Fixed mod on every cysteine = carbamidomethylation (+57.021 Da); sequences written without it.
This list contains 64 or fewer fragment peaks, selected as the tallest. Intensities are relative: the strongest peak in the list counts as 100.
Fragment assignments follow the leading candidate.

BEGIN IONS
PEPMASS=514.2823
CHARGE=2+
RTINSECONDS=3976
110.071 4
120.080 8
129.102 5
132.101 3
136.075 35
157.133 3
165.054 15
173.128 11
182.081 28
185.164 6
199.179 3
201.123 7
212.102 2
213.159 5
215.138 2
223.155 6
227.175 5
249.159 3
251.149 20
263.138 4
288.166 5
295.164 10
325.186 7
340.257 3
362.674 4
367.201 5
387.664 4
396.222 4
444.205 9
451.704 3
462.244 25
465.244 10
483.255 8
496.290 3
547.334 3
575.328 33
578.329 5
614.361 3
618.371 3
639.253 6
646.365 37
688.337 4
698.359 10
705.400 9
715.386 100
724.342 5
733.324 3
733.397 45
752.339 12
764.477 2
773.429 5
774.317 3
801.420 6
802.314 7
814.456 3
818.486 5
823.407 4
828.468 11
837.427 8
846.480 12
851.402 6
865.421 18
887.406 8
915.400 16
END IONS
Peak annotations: 182.081 y1 +Y, 295.164 y2 +I, 251.149 b2 +HL, 462.244 b4 +PN, 575.328 b5 +L, 288.166 b5^2, 646.365 b6 +A, 733.397 b7 +S, 367.201 b7^2, 846.480 b8 +I, 715.386 b7-H2O, 828.468 b8-H2O, 223.155 a2, 547.334 a5, 618.371 a6, 705.400 a7, 818.486 a8, 173.128 int. SI-CO, 201.123 int. SI, 212.102 int. PN, 325.186 int. LPN, 396.222 int. PNLA, 483.255 int. PNLAS, 110.071 imm(H), 136.075 imm(Y)
Sequence: HLPNLASIY
Probability: 99%
Mods: none
Calculated monoisotopic mass: 1026.5498 Da
Mass error: +0.2 ppm
Intensity explained: 65%

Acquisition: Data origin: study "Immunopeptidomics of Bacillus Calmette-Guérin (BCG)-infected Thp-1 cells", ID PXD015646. Experimental condition: organism: Homo sapiens infected with Mycobacterium bovis BCG; strain: THP-1; material: macrophage-like cells (PMA-differentiated); treatment: infection with BCG-GFP; extract: HLA class I-bound peptides (W6/32 immunoprecipitation); fraction: pooled odd HPLC fractions. The peptides were analyzed without enzymatic digestion. The peptides were measured on Orbitrap Fusion Lumos.